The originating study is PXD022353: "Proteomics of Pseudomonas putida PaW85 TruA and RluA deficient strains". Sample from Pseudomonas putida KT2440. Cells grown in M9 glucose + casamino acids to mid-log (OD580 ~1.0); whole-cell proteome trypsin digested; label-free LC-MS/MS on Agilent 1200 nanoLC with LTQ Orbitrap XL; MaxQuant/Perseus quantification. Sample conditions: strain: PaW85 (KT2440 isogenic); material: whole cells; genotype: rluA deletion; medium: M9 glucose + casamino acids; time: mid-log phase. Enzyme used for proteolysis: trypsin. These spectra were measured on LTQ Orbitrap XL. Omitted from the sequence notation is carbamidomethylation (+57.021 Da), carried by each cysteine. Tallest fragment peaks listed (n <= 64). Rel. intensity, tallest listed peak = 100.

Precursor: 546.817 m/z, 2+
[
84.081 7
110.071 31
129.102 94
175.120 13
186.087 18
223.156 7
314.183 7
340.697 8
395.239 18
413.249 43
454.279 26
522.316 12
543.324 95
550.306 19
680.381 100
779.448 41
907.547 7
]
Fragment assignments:
- 84.081: imm(K-NH3)
- 110.071: imm(H)
- 175.120: y1
- 186.087: b2
- 314.183: b3
- 340.697: y6++
- 395.239: b4-H2O
- 413.249: b4
- 454.279: y8++
- 522.316: a5
- 543.324: y5
- 550.306: b5
- 680.381: y6
- 779.448: y7
- 907.547: y8
Best candidate: GQKVHPTGIR
Assignment confidence: 99%
PTMs: none
Theoretical neutral mass: 1091.6200 Da
Matched intensity: 82%
Bonds covered: 5 of 9
Species: Pseudomonas putida
Stretches of unproven order: G1-Q2, P6-I9